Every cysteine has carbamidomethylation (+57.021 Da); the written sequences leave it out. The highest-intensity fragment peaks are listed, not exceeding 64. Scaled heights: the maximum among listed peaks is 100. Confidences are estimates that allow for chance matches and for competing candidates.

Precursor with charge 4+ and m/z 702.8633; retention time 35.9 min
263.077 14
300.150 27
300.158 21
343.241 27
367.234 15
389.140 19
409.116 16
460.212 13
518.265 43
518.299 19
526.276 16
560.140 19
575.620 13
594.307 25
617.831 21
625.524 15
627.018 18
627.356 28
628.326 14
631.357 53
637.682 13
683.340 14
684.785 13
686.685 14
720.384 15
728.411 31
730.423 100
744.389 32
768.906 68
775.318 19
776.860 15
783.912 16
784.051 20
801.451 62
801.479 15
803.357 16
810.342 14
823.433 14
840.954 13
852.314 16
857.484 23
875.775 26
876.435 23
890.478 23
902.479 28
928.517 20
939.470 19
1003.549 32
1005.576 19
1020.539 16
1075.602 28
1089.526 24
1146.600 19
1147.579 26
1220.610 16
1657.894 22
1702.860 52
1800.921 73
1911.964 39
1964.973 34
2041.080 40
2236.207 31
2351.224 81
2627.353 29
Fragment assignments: int(LAD) at 300.158; y6 at 631.357; y7 at 730.423; b14-H2O++ at 744.389; y8 at 801.451; y10 at 1003.549; y19++ at 1020.539; b21++ at 1089.526; y21 at 2236.207; y22 at 2351.224
Peptide matches:
1. ALADSDPVNFHPLKNDATTAVSQAGLR, 90%
Chemical formula: C121H194N36O41 | Mass error: +1.4 ppm | Matched intensity: 26% | Bonds covered: 7 of 26 | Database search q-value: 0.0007 | Protein's organism: Caulobacter vibrioides

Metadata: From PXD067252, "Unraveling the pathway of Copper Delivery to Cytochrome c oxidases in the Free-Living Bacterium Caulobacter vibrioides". In terms of species, the sample is from Caulobacter vibrioides NA1000. Recorded for this sample: strain: NA1000; material: whole cells. The peptides result from digestion with trypsin. Analysis was carried out on timsTOF Pro.